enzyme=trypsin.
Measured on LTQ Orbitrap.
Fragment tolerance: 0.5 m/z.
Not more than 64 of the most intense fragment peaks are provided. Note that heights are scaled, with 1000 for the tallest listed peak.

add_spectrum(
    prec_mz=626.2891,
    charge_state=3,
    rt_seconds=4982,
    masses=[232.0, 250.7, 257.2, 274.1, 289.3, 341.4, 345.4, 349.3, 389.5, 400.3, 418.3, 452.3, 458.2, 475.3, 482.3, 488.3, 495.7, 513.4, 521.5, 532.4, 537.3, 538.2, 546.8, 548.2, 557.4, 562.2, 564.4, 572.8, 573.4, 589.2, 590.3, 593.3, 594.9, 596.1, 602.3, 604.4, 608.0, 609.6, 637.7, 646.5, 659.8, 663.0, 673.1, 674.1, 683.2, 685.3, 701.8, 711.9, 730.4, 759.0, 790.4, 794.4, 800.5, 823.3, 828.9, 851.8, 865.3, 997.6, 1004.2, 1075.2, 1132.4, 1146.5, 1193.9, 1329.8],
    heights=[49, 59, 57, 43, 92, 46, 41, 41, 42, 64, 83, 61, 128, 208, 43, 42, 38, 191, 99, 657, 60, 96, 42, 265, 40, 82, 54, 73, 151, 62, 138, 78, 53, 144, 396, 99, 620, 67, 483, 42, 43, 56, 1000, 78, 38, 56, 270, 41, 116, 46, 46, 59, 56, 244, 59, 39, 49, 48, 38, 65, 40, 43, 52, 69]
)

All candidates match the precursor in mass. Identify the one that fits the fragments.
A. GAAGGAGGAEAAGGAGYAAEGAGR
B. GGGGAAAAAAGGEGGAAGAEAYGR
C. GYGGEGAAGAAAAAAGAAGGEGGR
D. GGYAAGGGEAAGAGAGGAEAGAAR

GYGGEGAAGAAAAAAGAAGGEGGR, option C. Tally of matched b and y ions: 4 for A, 7 for B, 14 for C and 3 for D.

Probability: 99%
Peaks accounted for:
* 673.1 = b18++
* 532.4 = y6+
* 608.0 = y16++
* 637.7 = b17++
* 602.3 = b16++
* 701.8 = b19++
* 823.3 = b22++
* 475.3 = y5+
* 458.2 = b12-H2O++ or y5-NH3+
* 730.4 = b20++
* 521.5 = b6+
* 538.2 = b14++
* 289.3 = y3+
* 418.3 = y4+
* 400.3 = y4-H2O+
* 828.9 = y22++
* 800.5 = y21++
* 997.6 = y13-H2O+
* 1146.5 = b15+